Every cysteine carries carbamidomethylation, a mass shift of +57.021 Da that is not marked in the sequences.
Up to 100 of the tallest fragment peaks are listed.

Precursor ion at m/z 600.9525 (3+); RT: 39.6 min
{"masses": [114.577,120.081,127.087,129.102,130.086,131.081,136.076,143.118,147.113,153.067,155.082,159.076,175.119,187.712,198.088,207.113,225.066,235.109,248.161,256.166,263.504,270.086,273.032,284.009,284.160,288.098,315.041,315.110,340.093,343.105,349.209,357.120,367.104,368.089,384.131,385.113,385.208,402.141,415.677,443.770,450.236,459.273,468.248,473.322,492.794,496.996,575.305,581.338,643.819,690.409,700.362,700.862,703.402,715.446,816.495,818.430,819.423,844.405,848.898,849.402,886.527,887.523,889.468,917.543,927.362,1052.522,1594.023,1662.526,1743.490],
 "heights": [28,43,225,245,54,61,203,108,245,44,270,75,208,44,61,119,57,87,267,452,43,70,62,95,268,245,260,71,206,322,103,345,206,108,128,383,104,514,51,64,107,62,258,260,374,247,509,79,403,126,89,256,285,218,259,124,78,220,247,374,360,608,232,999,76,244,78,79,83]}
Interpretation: (carb)-N(deam)WGLSFYADKPETTK
Estimated probability: 0.99
PTMs: carbamylation on the N-terminus and deamidation on N1; Molecular formula: C82H117N19O27; Calculated monoisotopic mass: 1799.8366 Da; Intensity explained: 29%; Cleavages seen: 10 of 14; Protein: Alpha-1-acid glycoprotein 2 (ORM2, P19652); Residues whose order the peaks leave open: N1-G3, S5-F6, P11-E12
Fragment assignments: 120.08 is immonium F, 129.10 is y1-H2O, 130.09 is y1-NH3, 136.08 is immonium Y, 147.11 is y1, 248.16 is y2, 349.21 is y3, 384.13 is b3-H2O, 385.11 is b3-NH3, 402.14 is b3, 575.31 is y5, 643.82 is y11++, 700.36 is y12++, 703.40 is y6, 818.43 is y7, 889.47 is y8, 1052.52 is y9

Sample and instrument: Material from Homo sapiens was analysed. For digestion, trypsin was used. These are HCD spectra.